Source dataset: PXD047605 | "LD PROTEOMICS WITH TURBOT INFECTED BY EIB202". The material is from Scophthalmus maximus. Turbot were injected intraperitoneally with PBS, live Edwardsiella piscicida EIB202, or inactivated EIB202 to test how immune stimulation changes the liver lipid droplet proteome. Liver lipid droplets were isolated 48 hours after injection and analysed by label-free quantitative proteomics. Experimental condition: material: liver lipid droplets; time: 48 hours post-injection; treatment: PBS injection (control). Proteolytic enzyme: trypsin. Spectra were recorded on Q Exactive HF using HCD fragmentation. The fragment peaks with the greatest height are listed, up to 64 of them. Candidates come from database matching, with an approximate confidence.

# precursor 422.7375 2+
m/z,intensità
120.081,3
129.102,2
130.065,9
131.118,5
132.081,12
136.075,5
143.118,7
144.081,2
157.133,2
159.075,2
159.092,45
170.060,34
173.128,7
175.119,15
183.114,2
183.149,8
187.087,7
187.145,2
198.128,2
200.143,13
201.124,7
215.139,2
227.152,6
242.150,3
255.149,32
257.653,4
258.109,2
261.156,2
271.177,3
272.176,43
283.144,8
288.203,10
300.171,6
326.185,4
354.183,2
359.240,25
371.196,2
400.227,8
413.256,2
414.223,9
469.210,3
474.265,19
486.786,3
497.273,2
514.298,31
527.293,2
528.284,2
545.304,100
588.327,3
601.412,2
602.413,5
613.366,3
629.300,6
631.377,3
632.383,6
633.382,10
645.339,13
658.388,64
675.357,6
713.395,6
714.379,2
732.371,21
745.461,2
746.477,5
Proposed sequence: WLADAIR
Estimated probability: 99%
Molecular formula: C39H61N11O10; Calculated mass: 843.4603 Da; Mass error: +0.2 ppm; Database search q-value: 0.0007
Fragment annotation:
| m/z | ion |
|---|---|
| 175.119 | y1 |
| 288.203 | y2 |
| 359.240 | y3 |
| 474.265 | y4 |
| 545.304 | y5 |
| 658.388 | y6 |
| 300.171 | b2 |
| 271.177 | y2-NH3 |
| 527.293 | y5-H2O |
| 272.176 | a2 |
| 414.223 | p-NH3 2+ |
| 258.109 | int ADA |
| 159.092 | immonium W |